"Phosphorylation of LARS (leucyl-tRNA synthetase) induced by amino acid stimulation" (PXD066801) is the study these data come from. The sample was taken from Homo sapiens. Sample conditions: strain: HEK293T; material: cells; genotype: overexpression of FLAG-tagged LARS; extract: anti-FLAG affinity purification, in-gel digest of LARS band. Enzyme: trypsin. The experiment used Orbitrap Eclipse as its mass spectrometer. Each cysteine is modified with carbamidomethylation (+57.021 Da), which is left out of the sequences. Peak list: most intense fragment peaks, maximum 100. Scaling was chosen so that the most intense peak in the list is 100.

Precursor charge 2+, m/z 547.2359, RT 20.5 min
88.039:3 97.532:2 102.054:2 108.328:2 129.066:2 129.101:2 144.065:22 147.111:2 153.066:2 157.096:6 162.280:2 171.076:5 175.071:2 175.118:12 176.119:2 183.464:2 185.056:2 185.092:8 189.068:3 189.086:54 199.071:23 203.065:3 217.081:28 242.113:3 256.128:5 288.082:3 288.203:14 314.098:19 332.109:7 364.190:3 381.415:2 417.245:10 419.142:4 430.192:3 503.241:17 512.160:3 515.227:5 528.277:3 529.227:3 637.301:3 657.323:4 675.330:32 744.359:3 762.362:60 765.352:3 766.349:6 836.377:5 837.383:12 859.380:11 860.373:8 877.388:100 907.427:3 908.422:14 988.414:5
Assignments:
175.12 y1 +R
288.20 y2 +I
417.25 y3 +E
675.33 y5 +EE
762.36 y6 +S
877.39 y7 +D
217.08 b2 +DT
332.11 b3 +D
419.14 b4 +S
528.28 y4-H2O
657.32 y5-H2O
859.38 y7-H2O
430.19 y7-H2O++
199.07 b2-H2O
314.10 b3-H2O
88.04 a1
189.09 a2
175.07 DS-CO internal
185.06 DS-H2O internal
203.07 DS internal
102.05 E immonium
176.12 y1 M+1
Putative peptide: DTDSEEEIR - secure
Mods: none; Theoretical neutral mass: 1092.4571 Da; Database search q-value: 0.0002; Taxon: Homo sapiens; Precursor neutral mass: 1092.457 Da; Stretches of unproven order: D1-T2